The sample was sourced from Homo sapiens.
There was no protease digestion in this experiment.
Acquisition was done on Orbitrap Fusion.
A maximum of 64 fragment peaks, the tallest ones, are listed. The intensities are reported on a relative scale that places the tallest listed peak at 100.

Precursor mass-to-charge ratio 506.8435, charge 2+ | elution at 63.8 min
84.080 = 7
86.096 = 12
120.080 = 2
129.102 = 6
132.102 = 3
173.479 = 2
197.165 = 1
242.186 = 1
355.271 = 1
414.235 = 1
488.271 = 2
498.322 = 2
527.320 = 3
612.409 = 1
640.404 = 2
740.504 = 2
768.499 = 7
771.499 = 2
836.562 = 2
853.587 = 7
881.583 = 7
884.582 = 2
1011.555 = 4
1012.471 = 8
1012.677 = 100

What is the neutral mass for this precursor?
1011.672 Da, found by subtracting 1.00728 from the m/z and multiplying the difference by 2.

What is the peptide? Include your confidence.
KLIKDGLII, probability 98%

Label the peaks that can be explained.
{"y1": 132.102, "y7": 771.499, "y8": 884.582, "b2": 242.186, "b3": 355.271, "b7": 768.499, "b8": 881.583, "y6-H2O": 640.404, "a7": 740.504, "a8": 853.587, "prec": 1012.677, "int(IKDG)": 414.235, "Imm-K-NH3": 84.080, "Imm-L/I": 86.096}

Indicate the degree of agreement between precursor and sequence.
Compared with the calculated m/z (506.8419), the error amounts to +3.2 ppm.

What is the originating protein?
Large ribosomal subunit protein eL19 (RPL19, P84098), residues 43 to 51.